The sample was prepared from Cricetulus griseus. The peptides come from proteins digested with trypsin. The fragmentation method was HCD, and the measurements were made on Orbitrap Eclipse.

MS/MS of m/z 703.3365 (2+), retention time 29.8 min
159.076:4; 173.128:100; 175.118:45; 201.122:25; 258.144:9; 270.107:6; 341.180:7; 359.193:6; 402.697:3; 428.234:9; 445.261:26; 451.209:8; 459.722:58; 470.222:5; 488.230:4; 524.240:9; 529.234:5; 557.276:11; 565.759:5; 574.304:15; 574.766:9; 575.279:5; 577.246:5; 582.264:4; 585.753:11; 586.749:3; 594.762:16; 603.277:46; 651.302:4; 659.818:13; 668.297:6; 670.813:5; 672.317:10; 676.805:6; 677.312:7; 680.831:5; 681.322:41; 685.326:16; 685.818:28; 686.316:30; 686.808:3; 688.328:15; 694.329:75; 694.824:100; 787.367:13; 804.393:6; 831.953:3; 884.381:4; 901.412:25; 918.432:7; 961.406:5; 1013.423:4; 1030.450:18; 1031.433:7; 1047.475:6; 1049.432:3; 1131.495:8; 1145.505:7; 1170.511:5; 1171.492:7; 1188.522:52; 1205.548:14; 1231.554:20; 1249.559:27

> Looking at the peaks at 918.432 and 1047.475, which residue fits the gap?
Gap 129.043: glutamate (E), residue mass 129.043.

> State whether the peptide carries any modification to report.
None to report.

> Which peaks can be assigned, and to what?
175.118 y1 +R, 445.261 y3 +NR, 574.304 y4 +E, 804.393 y6 +TE, 402.697 y6++, 918.432 y7 +N, 459.722 y7++, 1047.475 y8 +E, 524.240 y8++, 574.766 y9++ +T, 1205.548 y10 +G, 603.277 y10++, 659.818 y11++ +I, 201.122 b2 +SI, 258.144 b3 +G, 359.193 b4 +T, 488.230 b5 +E, 961.406 b9, 1231.554 b11 +NR, 428.234 y3-NH3, 557.276 y4-NH3, 686.316 y5-NH3, 787.367 y6-NH3, 901.412 y7-NH3, 451.209 y7-NH3++, 1030.450 y8-NH3, 1131.495 y9-NH3, 565.759 y9-H2O++, 1188.522 y10-NH3, 594.762 y10-NH3++, 651.302 y11-NH3++, 341.180 b4-H2O, 470.222 b5-H2O, 173.128 a2, 694.329 precursor-H2O++, 694.824 precursor-NH3++, 159.076 GT internal, 529.234 EENR internal

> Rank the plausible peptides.
SIGTENTEENRR
P(correct): 0.99

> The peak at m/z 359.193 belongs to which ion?
m/z 359.193 represents b4, namely the first 4 residues (SIGT), charge 1+.